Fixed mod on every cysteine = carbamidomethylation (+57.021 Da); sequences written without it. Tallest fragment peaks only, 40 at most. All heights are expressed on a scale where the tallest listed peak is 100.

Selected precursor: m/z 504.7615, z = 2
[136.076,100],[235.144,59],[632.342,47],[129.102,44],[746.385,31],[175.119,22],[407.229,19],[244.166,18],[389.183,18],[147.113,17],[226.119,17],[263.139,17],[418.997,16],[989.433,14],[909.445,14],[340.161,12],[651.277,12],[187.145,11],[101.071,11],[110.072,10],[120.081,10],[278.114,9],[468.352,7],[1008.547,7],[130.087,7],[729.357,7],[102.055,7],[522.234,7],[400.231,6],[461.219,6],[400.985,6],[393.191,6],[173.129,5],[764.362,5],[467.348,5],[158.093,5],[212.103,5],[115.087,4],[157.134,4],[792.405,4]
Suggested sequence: VYNPQYPK (confidence 0.99)
PTMs: none | Chemical formula: C48H69N11O13 | Theoretical neutral mass: 1007.5076 Da | Mass error: +0.8 ppm | Share of listed intensity explained: 72% | From protein: RING-type domain-containing protein (Tb10.389.0570, Q388V2) | Location: 161-168 | Residues the ladder does not order: P4-Q5
Peak identities:
immonium Y: 136.076
a(2): 235.144
y(5): 632.342
y(1)-H2O: 129.102
y(6): 746.385
y(3): 407.229
y(2): 244.166
internal PQY: 389.183
y(1): 147.113
internal PQ: 226.119
b(2): 263.139
y(7): 909.445
internal NPQ: 340.161
immonium Q: 101.071
internal YN: 278.114
y(1)-NH3: 130.087
y(6)-NH3: 729.357
internal NP: 212.103

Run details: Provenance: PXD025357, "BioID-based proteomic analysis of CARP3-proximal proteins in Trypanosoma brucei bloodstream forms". Biological source: Trypanosoma brucei. Sample details: material: cells; time: bloodstream form. Protease for the digest: trypsin. Measurements were performed with Q Exactive as the instrument. Where isotope peaks gave a fragment's charge, it was converted to its singly charged m/z.